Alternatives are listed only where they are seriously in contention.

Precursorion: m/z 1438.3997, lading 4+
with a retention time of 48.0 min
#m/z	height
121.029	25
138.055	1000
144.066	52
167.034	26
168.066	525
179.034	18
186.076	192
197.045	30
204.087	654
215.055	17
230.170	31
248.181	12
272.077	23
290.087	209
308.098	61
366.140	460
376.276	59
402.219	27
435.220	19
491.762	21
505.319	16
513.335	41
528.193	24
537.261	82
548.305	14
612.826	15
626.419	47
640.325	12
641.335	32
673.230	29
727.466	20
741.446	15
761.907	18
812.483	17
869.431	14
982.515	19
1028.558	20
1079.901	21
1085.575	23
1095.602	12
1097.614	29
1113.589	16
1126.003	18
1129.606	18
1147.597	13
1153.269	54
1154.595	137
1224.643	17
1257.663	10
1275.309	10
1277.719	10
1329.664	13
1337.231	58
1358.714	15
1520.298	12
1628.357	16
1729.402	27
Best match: (+229.16)-GDTHTQILEGLQFNLTQTSEADIHK(+229.16), glycosylated (about 2496 Da of glycan, composition uncertain), probability 90%
Ion assignments: 138.06 [oxonium HexNAc fragment]; 144.07 [oxonium HexNAc fragment]; 168.07 [oxonium HexNAc-2H2O]; 186.08 [oxonium HexNAc-H2O]; 204.09 [oxonium HexNAc]; 230.17 [whole tag]; 366.14 [oxonium HexHexNAc]; 376.28 [y1]; 402.22 [b2]; 435.22 [b6 2+]; 491.76 [b7 2+]; 513.34 [y2]; 528.19 [oxonium Hex2HexNAc]; 548.31 [b8 2+]; 612.83 [b9 2+]; 626.42 [y3]; 640.33 [b4]; 641.34 [b10 2+]; 741.45 [y4]; 761.91 [b12 2+]; 812.48 [y5]; 869.43 [b6]; 982.52 [b7]; 1028.56 [y7]; 1085.58 [Y0 3+]; 1095.60 [b8]; 1129.61 [y8]; 1153.27 [Y1 3+]; 1224.64 [b9]; 1257.66 [y9]; 1358.71 [y10]; 1729.40 [Y1 2+]

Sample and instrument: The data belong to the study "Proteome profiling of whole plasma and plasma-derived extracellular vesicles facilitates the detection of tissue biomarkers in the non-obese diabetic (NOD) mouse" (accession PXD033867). This sample is of Mus musculus origin. Plasma depleted of albumin, transferrin and IgG, TMT 10-plex labelled, peptides fractionated by HiRIEF (IPG 3-10), then LC-MS/MS on Q Exactive HF. Sample conditions: strain: NOD; fraction: HiRIEF fraction 02. The digestion used trypsin. Fragmentation was carried out by HCD, with Q Exactive HF as the instrument.